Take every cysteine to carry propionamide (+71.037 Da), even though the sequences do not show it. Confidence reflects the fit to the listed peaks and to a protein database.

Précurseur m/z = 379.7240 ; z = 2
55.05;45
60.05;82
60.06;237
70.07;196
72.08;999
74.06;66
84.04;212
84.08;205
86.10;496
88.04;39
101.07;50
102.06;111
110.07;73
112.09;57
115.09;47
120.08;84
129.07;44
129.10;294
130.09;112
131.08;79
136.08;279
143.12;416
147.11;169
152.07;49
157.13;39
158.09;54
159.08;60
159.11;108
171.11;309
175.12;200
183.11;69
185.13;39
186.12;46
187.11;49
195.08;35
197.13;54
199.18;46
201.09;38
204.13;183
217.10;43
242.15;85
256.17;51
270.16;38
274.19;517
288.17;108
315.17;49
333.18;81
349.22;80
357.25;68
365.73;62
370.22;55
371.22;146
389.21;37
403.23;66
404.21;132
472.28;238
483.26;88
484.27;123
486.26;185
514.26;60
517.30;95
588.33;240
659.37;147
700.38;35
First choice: VAALAEGK
Probability: 99%
Elemental formula: C33H59N9O11 | Theoretical neutral mass: 757.4334 Da | Intensity explained: 53% | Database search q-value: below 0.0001 | Source protein: ADP-ribosylation factor GTPase-activating protein 1 (ARFGAP1, F1MI54) | Order not fixed by the main ion series: none
Assignments:
- immonium V, 72.08
- immonium E-H2O, 84.04
- immonium K-NH3, 84.08
- immonium L/I, 86.10
- immonium E, 102.06
- y1-H2O, 129.10
- y1-NH3, 130.09
- a2, 143.12
- y1, 147.11
- int AL-CO, 157.13
- b2, 171.11
- int AL, 185.13
- y2-H2O, 186.12
- y2-NH3, 187.11
- int AE, 201.09
- y2, 204.13
- b3, 242.15
- int AAL, 256.17
- y3-H2O, 315.17
- y3, 333.18
- y4, 404.21
- y5, 517.30
- y6, 588.33
- y7, 659.37

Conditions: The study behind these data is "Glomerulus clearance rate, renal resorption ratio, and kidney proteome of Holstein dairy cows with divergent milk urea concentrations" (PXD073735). Species: Bos taurus. Conditions of this sample: strain: German Holstein; material: kidney cortex and medulla; medium: total mixed ration, 15% crude protein. The peptides come from proteins digested with trypsin. The mass spectrometer was Q Exactive HF.